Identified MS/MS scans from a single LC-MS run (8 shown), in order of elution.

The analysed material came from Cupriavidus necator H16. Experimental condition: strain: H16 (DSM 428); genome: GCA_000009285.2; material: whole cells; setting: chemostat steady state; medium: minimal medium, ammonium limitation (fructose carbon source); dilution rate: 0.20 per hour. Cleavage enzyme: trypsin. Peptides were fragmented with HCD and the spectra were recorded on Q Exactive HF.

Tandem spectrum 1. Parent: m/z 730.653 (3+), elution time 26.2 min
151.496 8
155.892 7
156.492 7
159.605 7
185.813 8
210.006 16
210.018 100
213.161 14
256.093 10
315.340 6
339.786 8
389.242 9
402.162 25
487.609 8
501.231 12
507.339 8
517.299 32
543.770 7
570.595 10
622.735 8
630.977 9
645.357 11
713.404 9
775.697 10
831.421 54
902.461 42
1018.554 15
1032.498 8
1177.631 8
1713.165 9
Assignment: DSAQVGGEADNDEAGEQGAEIK
Probability correct: 90%
Could also be: none
Formula: C86H136N26O41 | Monoisotopic mass: 2188.9356 Da | Residues the ladder does not order: D1-Q4, G6-E13, G15-E16, G18-A19, E20-K22
Marked peaks: 256.093 (b3-18); 389.242 (y3); 402.162 (b4); 501.231 (b5); 517.299 (y5); 645.357 (y6); 831.421 (y8); 902.461 (y9)

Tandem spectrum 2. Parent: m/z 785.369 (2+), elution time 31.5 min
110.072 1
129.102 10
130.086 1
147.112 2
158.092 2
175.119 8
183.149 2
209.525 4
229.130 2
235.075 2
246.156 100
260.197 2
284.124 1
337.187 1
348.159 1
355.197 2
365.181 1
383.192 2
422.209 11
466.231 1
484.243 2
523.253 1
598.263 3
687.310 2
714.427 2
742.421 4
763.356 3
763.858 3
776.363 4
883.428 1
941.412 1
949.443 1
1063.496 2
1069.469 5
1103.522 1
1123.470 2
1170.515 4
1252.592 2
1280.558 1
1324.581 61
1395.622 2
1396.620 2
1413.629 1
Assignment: [-17.0265]-QATVTGADRYYDAR
Probability correct: 90%
Could also be: none
Formula: C67H100N20O24 | Monoisotopic mass: 1568.7219 Da | Residues the ladder does not order: Q1-T3, G6-R9, Y10-D12
Marked peaks: 158.092 (y1-17); 175.119 (y1); 229.130 (y2-17); 246.156 (y2); 284.124 (b3); 355.197 (a4); 365.181 (b4-18); 383.192 (b4); 466.231 (b5-18); 484.243 (b5); 523.253 (b6-18); 598.263 (int. DRYY); 687.310 (y5); 776.363 (precursor-18^2+); 883.428 (b9); 941.412 (y7-17); 1069.469 (y9-17); 1170.515 (y10-17); 1324.581 (b12); 1395.622 (b13); 1396.620 (b13 isotope)

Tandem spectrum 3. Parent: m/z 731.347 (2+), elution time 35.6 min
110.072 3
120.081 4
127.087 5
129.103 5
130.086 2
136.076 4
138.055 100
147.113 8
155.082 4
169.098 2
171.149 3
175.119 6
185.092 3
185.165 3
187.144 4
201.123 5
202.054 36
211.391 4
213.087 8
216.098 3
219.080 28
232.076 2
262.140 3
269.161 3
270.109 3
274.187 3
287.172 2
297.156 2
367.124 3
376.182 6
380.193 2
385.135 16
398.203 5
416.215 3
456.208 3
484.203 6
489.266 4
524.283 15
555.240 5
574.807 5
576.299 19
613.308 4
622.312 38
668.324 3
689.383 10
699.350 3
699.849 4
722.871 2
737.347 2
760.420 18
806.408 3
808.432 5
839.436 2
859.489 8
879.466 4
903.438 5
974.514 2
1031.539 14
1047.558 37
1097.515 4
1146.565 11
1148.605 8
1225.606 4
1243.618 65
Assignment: AM[+15.9949]PDGDVALSLNDK
Probability correct: 99%
Could also be: none
Formula: C60H100N16O24S | Monoisotopic mass: 1460.6817 Da | Residues the ladder does not order: A1-M2
Marked peaks: 129.103 (y1-18); 130.086 (y1-17); 147.113 (y1); 155.082 (b2-64); 185.092 (int. PD-28); 201.123 (int. LS); 213.087 (int. PD); 219.080 (b2); 262.140 (y2); 270.109 (int. PDG); 376.182 (y3); 385.135 (int. PDGD); 484.203 (int. PDGDV); 489.266 (y4); 555.240 (int. PDGDVA); 576.299 (y5); 613.308 (y12-18^2+); 622.312 (y12^2+); 689.383 (y6); 699.350 (precursor-64^2+); 699.849 (precursor-64^2+ isotope); 760.420 (y7); 859.489 (y8); 974.514 (y9); 1031.539 (y10); 1146.565 (y11); 1225.606 (y12-18); 1243.618 (y12)

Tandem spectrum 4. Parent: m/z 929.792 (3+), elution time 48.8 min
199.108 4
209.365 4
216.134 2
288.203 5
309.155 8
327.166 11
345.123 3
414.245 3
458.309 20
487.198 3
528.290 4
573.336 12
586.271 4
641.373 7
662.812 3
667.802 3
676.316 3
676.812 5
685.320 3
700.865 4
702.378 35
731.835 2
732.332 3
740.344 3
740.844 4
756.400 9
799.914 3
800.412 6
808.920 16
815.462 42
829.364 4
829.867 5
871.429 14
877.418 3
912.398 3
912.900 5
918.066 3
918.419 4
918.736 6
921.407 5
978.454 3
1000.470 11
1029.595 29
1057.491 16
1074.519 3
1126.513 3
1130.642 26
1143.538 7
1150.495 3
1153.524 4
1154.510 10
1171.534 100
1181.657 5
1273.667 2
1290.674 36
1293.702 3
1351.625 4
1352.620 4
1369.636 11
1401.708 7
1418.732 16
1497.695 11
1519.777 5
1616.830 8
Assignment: RGSLNLDDEGNPTQC[+57.0215]TTLIEDGILR
Probability correct: 99%
Could also be: none
Formula: C114H191N35O44S | Monoisotopic mass: 2786.3505 Da | Residues the ladder does not order: R1-L4, T17-L18, G22-I23, L24-R25
Marked peaks: 199.108 (int. PT); 288.203 (y2); 309.155 (int. PTQ-18); 327.166 (int. PTQ); 414.245 (b4); 458.309 (y4); 487.198 (int. PTQC[+57.0215]); 528.290 (b5); 573.336 (y5); 586.271 (b11^2+); 641.373 (b6); 676.316 (b13-18^2+); 676.812 (b13-17^2+); 685.320 (b13^2+); 700.865 (y12-18^2+); 702.378 (y6); 740.344 (b14-18^2+); 740.844 (b14-17^2+); 756.400 (b7); 799.914 (y14-18^2+); 800.412 (y14-17^2+); 808.920 (y14^2+); 815.462 (y7); 829.364 (b15^2+); 829.867 (b15^2+ isotope); 871.429 (b8); 921.407 (b17-18^2+); 1000.470 (b9); 1029.595 (y9); 1057.491 (b10); 1130.642 (y10); 1143.538 (a11); 1153.524 (b11-18); 1154.510 (b11-17); 1171.534 (b11); 1290.674 (y11); 1351.625 (b13-18); 1352.620 (b13-17); 1369.636 (b13); 1401.708 (y12-17); 1418.732 (y12); 1497.695 (b14); 1519.777 (y13); 1616.830 (y14)

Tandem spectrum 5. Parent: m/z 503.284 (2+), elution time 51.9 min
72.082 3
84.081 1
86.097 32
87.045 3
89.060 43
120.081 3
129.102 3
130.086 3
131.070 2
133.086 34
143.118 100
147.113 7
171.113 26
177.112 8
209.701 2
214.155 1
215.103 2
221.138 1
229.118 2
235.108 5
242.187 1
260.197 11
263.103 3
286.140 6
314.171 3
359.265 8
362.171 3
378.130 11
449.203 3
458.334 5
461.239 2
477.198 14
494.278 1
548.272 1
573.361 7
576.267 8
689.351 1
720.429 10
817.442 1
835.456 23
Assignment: GLDFDVVLK
Probability correct: 99%
Could also be: none
Formula: C47H76N10O14 | Monoisotopic mass: 1004.5542 Da | Residues the ladder does not order: G1-L2
Marked peaks: 72.082 (Imm-V); 84.081 (Imm-K-17); 86.097 (Imm-L/I); 120.081 (Imm-F); 129.102 (y1-18); 130.086 (y1-17); 143.118 (a2); 147.113 (y1); 171.113 (b2); 215.103 (int. DV); 229.118 (int. LD); 235.108 (int. DF-28); 242.187 (y2-18); 260.197 (y2); 263.103 (int. DF); 286.140 (b3); 314.171 (int. DVV); 359.265 (y3); 362.171 (int. FDV); 378.130 (int. DFD); 458.334 (y4); 461.239 (int. FDVV); 477.198 (int. DFDV); 494.278 (precursor-18^2+); 573.361 (y5); 720.429 (y6); 817.442 (y7-18); 835.456 (y7)

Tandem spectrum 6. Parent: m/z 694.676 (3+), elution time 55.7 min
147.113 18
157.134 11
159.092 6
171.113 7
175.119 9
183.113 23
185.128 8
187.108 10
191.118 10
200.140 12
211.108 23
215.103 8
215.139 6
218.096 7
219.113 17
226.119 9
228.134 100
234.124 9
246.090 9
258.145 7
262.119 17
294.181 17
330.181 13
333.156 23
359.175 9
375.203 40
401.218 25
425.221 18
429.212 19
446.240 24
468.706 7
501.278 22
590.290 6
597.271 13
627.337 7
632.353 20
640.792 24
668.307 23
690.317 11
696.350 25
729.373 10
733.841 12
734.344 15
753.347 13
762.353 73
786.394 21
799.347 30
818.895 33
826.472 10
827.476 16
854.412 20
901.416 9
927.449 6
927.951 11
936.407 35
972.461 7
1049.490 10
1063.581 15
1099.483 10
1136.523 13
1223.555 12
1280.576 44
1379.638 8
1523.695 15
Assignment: LNFAIGSVGSSLHMAGDMFK
Probability correct: 99%
Could also be: none
Formula: C92H144N24O27S2 | Monoisotopic mass: 2081.0074 Da | Residues the ladder does not order: L1-N2, G16-D17
Marked peaks: 147.113 (y1); 157.134 (int. AI-28); 171.113 (int. IG); 185.128 (int. AI); 187.108 (int. SV); 191.118 (int. FA-28); 200.140 (a2); 211.108 (b2-17); 219.113 (int. FA); 228.134 (b2); 234.124 (int. NF-28); 258.145 (int. IGS); 262.119 (int. NF); 294.181 (y2); 333.156 (int. NFA); 375.203 (b3); 425.221 (y3); 429.212 (b4-17); 446.240 (b4); 468.706 (y8^2+); 597.271 (y5); 640.792 (y12^2+); 668.307 (y6); 733.841 (y14^2+); 734.344 (y14^2+ isotope); 753.347 (y15-18^2+); 762.353 (y15^2+); 799.347 (y7); 818.895 (y16^2+); 854.412 (y17^2+); 927.951 (y18^2+); 936.407 (y8); 1049.490 (y9); 1136.523 (y10); 1223.555 (y11); 1280.576 (y12); 1379.638 (y13); 1523.695 (y15)

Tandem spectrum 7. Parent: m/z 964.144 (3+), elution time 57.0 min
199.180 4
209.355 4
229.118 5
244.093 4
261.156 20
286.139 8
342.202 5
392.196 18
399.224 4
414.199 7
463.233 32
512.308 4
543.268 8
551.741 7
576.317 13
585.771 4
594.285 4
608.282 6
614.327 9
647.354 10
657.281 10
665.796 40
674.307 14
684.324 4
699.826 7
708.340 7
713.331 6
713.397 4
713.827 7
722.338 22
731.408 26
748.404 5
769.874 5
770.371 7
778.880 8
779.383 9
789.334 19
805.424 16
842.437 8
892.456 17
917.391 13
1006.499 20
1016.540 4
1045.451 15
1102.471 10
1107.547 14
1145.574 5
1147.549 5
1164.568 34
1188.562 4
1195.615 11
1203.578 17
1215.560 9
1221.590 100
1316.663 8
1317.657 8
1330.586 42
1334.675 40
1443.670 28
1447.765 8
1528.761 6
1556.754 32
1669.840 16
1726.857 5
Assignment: AREWMDQQGLDLLLGGTNSGTALAMNK
Probability correct: 99%
Could also be: none
Formula: C122H200N36O41S2 | Monoisotopic mass: 2889.4113 Da | Residues the ladder does not order: A1-W4, N26-K27
Marked peaks: 229.118 (int. LD); 244.093 (int. DQ); 261.156 (y2); 286.139 (int. GLD); 342.202 (int. LDL); 392.196 (y3); 399.224 (int. GLDL); 414.199 (int. QGLD); 463.233 (y4); 543.268 (b4); 551.741 (b9^2+); 576.317 (y5); 608.282 (b10^2+); 647.354 (y6); 657.281 (b5-17); 665.796 (b11^2+); 674.307 (b5); 713.331 (b12-18^2+); 713.827 (b12-17^2+); 722.338 (b12^2+); 748.404 (y7); 769.874 (b13-18^2+); 770.371 (b13-17^2+); 778.880 (b13^2+); 779.383 (b13^2+ isotope); 789.334 (b6); 805.424 (y8); 892.456 (y9); 917.391 (b7); 1006.499 (y10); 1045.451 (b8); 1102.471 (b9); 1107.547 (y11); 1147.549 (y12-17); 1164.568 (y12); 1203.578 (y13-18); 1215.560 (b10); 1221.590 (y13); 1316.663 (y14-18); 1317.657 (y14-17); 1330.586 (b11); 1334.675 (y14); 1443.670 (b12); 1447.765 (y15); 1528.761 (a13); 1556.754 (b13); 1669.840 (b14); 1726.857 (b15)

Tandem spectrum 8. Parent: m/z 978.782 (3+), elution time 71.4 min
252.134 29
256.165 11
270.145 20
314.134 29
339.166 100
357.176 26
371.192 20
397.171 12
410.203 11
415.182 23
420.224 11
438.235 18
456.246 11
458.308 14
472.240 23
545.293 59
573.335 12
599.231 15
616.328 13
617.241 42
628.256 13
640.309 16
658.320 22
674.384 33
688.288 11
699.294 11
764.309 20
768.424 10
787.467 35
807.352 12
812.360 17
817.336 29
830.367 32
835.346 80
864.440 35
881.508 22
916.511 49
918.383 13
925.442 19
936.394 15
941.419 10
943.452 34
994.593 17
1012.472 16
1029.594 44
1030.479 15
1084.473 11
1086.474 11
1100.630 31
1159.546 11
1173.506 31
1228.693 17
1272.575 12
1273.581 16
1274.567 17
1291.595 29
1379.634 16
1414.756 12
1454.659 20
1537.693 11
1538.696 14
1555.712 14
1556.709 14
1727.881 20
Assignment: AALDTWGDISFNYTPTDTSDFAPTASVA
Probability correct: 90%
Could also be: none
Formula: C131H188N30O47 | Monoisotopic mass: 2933.3243 Da | Residues the ladder does not order: A1-L3, G7-D8, F11-N12, P15-F21, P23-A28
Marked peaks: 252.134 (int. APT-18); 256.165 (b3); 270.145 (int. APT); 314.134 (int. PTD); 357.176 (int. PTAS); 371.192 (b4); 415.182 (int. TPTD); 456.246 (int. PTASV); 472.240 (b5); 545.293 (y6); 616.328 (y7); 617.241 (int. PTDTSD); 640.309 (b6-18); 658.320 (b6); 812.360 (b8-18); 830.367 (b8); 925.442 (b9-18); 943.452 (b9); 1012.472 (b10-18); 1030.479 (b10); 1159.546 (b11-18); 1273.581 (b12-18); 1274.567 (b12-17); 1291.595 (b12); 1379.634 (y14); 1454.659 (b13); 1537.693 (b14-18); 1538.696 (b14-18 isotope); 1555.712 (b14); 1556.709 (b14 isotope)